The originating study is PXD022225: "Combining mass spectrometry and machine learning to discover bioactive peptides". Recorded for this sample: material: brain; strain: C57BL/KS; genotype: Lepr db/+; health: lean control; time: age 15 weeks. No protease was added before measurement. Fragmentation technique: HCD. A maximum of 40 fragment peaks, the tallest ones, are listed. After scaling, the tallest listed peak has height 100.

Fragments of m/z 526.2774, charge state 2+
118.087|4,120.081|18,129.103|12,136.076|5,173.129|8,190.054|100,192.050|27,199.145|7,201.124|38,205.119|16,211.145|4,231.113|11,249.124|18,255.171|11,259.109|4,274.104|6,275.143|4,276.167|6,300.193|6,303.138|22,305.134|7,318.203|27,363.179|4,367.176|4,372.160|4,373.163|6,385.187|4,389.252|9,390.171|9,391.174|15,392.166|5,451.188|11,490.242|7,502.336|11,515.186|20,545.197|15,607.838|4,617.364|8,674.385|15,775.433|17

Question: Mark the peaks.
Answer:
  276.167 y2
  389.252 y3
  502.336 y4
  617.364 y5
  674.385 y6
  775.433 y7
  259.109 b2-H2O
  249.124 a2
  120.081 imm F

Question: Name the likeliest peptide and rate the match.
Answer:
1. EFTGDILRT: very high

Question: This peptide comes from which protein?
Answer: V-type proton ATPase subunit B, kidney isoform (Atp6v1b1, Q91YH6), residues 107 to 115; number of other genes with the same peptide: 1.

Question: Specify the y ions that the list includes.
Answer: y2, y3, y4, y5, y6 and y7.

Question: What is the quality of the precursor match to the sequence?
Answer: m/z calculated: 526.2746. Resulting error: +5.4 ppm.